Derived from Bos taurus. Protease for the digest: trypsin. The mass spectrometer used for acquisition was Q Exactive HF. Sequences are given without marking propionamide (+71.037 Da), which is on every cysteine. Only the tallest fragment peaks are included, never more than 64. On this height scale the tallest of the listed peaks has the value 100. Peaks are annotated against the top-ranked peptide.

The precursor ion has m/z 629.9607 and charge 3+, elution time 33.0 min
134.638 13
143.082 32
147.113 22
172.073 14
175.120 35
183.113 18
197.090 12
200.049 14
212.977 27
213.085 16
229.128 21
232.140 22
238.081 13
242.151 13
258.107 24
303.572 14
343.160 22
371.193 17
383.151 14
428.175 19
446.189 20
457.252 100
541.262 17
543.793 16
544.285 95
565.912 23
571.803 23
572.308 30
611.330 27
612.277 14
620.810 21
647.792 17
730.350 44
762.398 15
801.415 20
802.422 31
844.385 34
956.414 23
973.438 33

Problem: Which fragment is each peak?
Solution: y1 175.120 | y2 232.140 | y4 457.252 | y4++ 229.128 | y5 544.285 | y7 730.350 | y8 844.385 | y9 973.438 | b2 143.082 | b3 258.107 | b5 446.189 | y9-NH3 956.414 | b5-H2O 428.175 | b6-H2O 541.262 | internal-NG 172.073 | internal-IQ 242.151

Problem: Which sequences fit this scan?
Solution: AADSTIQVEENGESPQGR (confidence 0.99)

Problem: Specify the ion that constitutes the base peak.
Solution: You are looking at y4 at m/z 457.252, which corresponds to the last 4 residues (PQGR), charge 1+.

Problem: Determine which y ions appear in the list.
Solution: y1, y2, y4, y5, y7, y8 and y9.

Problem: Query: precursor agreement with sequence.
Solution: From the calculated m/z, 629.9608, an error of -0.2 ppm follows.

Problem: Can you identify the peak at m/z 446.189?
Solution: m/z 446.189 corresponds to b5, i.e. the first 5 residues (AADST), charge 1+.